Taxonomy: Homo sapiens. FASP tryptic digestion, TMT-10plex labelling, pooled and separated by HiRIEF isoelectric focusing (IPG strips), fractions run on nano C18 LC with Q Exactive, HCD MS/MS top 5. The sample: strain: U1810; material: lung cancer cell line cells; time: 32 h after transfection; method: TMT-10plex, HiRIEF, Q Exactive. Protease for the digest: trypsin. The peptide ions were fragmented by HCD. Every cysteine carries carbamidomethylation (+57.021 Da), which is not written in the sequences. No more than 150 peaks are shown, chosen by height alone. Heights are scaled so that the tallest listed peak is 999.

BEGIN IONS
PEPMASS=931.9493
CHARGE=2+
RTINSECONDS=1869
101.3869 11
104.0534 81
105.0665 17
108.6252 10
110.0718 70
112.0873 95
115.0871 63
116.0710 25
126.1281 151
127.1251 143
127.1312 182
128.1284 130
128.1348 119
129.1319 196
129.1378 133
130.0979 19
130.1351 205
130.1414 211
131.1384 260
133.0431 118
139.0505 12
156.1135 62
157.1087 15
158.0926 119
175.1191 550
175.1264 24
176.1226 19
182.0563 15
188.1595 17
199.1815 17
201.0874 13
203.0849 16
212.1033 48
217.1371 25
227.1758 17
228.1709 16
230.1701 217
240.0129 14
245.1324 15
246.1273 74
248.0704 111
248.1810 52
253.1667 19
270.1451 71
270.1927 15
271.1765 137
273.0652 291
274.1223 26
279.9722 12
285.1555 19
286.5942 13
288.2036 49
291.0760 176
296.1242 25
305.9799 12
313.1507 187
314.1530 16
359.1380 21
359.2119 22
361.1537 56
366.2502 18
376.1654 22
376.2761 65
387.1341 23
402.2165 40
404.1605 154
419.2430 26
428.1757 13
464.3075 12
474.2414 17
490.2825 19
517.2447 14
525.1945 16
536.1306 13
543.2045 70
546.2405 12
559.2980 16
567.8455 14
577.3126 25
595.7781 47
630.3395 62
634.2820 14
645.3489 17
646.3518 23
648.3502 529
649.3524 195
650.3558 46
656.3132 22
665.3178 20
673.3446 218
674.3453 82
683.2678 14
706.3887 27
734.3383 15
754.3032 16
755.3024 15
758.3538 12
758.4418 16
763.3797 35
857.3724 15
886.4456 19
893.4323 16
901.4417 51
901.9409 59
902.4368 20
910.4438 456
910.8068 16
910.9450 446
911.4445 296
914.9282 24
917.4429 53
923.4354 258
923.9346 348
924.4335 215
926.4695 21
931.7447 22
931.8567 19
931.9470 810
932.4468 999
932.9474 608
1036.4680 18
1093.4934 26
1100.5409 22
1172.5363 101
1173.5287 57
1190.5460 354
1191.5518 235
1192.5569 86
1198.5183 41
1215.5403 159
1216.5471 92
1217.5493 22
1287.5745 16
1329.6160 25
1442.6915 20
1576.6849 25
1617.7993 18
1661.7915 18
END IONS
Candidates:
* [Carbamyl]-SCILRPGGSEDASAMLR: 99%
Modified residues: carbamylation on the N-terminus
Formula: C74H127N25O27S2
Error: +3.5 ppm
Share of listed intensity explained: 62%
Bonds covered: 13 of 16
From protein: Thimet oligopeptidase (THOP1, P52888)
Protein positions: 643-659
Measured neutral mass: 1861.884 Da
Assigned peaks:
  932.4468 p^2+ isotope
  931.9470 p^2+
  932.9474 p^2+ 2nd isotope
  175.1191 y1
  648.3502 y6
  1190.5460 y12
  923.9346 p-NH3^2+ isotope
  273.0652 b2-H2O
  923.4354 p-NH3^2+
  1191.5518 y12 isotope
  673.3446 b5
  924.4335 p-NH3^2+ 2nd isotope
  649.3524 y6 isotope
  291.0760 b2
  1215.5403 b11
  404.1605 b3
  271.1765 y2-NH3
  158.0926 y1-NH3
  133.0431 imm. C(cam)
  1172.5363 y12-H2O
  112.0873 imm. R-NH3
  1216.5471 b11 isotope
  1192.5569 y12 2nd isotope
  674.3453 b5 isotope
  104.0534 imm. M
  246.1273 CI-CO internal
  543.2045 PGGSED internal
  630.3395 y6-H2O
  361.1537 ASAM internal
  288.2036 y2
  212.1033 PGG internal
  595.7781 y12^2+
  650.3558 y6 2nd isotope
  1198.5183 b11-NH3
  402.2165 y3-NH3
  763.3797 y7
  274.1223 CI internal
  1093.4934 y11
  419.2430 y3
  1329.6160 y13-NH3
  217.1371 ML-CO internal
  577.3126 y5
  376.1654 a3
  656.3132 b5-NH3
  1217.5493 b11 2nd isotope
  665.3178 y13-NH3^2+
  490.2825 y4
  176.1226 y1 isotope
  1036.4680 y10
  645.3489 a5
  227.1758 IL internal
  199.1815 IL-CO internal
  559.2980 y5-H2O
  203.0849 AM internal
  270.1927 y2-H2O
  157.1087 y1-H2O
  245.1324 ML internal
  517.2447 b4
  428.1757 PGGSE internal